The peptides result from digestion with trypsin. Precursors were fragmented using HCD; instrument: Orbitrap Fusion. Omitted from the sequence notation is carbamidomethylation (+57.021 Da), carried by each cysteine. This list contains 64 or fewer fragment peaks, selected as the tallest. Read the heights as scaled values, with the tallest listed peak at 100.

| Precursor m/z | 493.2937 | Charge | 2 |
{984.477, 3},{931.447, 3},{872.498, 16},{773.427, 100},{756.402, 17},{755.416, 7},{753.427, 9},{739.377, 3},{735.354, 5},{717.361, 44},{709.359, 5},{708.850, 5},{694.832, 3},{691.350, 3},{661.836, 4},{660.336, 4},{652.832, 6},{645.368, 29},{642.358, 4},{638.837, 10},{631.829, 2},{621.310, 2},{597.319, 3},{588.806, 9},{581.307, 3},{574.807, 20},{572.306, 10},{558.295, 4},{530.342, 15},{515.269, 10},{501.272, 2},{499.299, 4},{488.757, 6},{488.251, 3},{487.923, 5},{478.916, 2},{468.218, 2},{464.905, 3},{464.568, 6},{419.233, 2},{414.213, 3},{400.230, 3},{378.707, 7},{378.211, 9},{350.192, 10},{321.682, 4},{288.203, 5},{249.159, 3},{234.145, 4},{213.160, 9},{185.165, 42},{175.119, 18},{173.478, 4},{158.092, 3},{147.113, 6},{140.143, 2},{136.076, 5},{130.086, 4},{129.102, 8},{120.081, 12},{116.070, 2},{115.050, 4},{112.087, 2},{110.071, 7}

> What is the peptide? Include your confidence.
LVQDK[+114.0429]IR
Conf.: 99%
Alternative assignments: none

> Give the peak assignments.
112.087 is Imm-R-NH3 | 158.092 is y1-NH3+ | 175.119 is y1+ | 185.165 is a2+ | 213.160 is b2+ | 288.203 is y2+ | 378.211 is y5-H2O++ | 378.707 is y5-NH3++ | 530.342 is y3+ | 645.368 is y4+ | 755.416 is y5-H2O+ | 756.402 is y5-NH3+ | 773.427 is y5+ | 872.498 is y6+

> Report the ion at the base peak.
m/z 773.427 is labelled y5+, which refers to the last 5 residues (QDKIR), charge 1+.